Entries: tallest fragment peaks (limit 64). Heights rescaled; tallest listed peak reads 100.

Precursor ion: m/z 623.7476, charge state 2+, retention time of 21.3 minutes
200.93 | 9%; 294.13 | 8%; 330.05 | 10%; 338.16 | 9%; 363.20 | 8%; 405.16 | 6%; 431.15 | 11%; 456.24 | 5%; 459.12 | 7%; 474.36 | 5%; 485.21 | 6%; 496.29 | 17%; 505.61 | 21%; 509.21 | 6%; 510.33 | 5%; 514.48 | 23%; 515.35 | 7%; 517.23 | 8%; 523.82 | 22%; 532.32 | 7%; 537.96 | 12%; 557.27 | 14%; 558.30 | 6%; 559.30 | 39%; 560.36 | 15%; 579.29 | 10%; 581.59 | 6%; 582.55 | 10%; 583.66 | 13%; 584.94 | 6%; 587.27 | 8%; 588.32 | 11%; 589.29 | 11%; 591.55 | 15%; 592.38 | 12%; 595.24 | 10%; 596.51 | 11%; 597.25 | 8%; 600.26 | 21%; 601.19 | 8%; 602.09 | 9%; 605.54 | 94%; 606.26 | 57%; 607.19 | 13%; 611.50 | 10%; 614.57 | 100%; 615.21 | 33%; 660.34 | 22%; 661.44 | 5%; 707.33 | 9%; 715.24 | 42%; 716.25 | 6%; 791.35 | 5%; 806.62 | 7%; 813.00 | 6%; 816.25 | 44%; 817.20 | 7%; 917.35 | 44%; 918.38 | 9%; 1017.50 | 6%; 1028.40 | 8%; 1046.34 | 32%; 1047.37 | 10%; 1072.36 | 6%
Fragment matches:
  338.16 y2 +YR
  485.21 y3 +M(+15.99)
  600.26 y4 +D
  715.24 y5 +D
  816.25 y6 +T
  917.35 y7 +T
  459.12 y7++
  1046.34 y8 +E
  523.82 y8++
  588.32 y9++ +E
  200.93 b2 +AE
  330.05 b3 +E
  431.15 b4 +T
  532.32 b5 +T
  1072.36 b9
  1028.40 y8-H2O
  614.57 parent-H2O++
  601.19 y4 iso1
  716.25 y5 iso1
  817.20 y6 iso1
  918.38 y7 iso1
  1047.37 y8 iso1
Suggested sequence: AEETTDDM(+15.99)YR
Confidence in the match: high
Competing matches: none
Mods: oxidation on M8 | Molecular formula: C49H75N13O23S | Theoretical neutral mass: 1245.4819 Da | Matched intensity: 42% | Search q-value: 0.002 | Observed mass: 1245.481 Da | Residues whose order the peaks leave open: none

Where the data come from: The sample was digested using trypsin. MS instrument: LTQ Orbitrap Velos | fragmentation: CID. Fragment m/z values are accurate only to about 0.5.